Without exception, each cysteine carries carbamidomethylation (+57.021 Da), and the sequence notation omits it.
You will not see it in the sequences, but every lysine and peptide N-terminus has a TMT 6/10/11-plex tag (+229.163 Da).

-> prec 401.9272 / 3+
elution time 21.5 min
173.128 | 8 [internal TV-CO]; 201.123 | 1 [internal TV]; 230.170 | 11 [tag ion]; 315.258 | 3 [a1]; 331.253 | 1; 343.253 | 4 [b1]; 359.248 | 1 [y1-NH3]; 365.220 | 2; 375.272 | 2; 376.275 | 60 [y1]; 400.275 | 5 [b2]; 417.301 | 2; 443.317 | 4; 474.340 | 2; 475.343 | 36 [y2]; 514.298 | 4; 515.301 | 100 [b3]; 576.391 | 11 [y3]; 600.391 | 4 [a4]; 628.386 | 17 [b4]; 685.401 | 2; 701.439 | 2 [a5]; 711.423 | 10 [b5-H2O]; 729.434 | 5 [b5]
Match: IGDITVK
ID confidence: secure
PTMs: only the fixed ones
Monoisotopic mass: 1202.7640 Da
Bonds covered: 6 of 6
From protein: Aspartic-type endopeptidase-like protein (CTHT_0016370, G0S288)
Protein's organism: Chaetomium thermophilum
Order not fixed by the main ion series: none

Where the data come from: In terms of species, the sample is from Thermochaetoides thermophila. Sample conditions: strain: CGMCC 3.17990; material: mycelium; medium: CCM medium; time: 3 days growth; temperature: 30, 50 and 55 °C mixed in one TMT set; fraction: 11. Peptides were produced with trypsin as the protease. The fragmentation method was HCD, and the measurements were made on Q Exactive Plus.